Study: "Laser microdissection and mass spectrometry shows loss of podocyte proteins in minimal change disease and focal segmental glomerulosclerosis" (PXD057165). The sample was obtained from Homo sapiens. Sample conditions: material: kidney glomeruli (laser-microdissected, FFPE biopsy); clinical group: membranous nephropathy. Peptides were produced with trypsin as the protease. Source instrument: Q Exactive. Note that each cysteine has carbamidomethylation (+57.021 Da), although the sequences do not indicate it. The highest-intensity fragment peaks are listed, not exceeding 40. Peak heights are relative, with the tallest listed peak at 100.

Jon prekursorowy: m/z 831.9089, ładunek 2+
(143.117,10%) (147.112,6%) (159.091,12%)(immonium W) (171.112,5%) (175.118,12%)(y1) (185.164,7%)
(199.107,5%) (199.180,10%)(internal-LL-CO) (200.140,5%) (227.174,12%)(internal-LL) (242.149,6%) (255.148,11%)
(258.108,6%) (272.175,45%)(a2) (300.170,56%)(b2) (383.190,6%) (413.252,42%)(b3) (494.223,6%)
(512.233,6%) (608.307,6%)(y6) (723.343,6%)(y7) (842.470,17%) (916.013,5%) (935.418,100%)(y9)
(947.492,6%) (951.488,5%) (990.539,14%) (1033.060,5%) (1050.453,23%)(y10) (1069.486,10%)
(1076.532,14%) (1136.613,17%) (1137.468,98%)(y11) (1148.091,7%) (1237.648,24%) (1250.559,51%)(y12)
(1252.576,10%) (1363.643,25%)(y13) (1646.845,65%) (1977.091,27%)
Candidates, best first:
  WLLLSDPDDFSAGAR: 0.99
Error: -1.0 ppm | Bond coverage: 8 of 14 | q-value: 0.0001 | Protein: Dysferlin (DYSF, O75923) | Taxon: Homo sapiens | Neutral mass: 1661.803 Da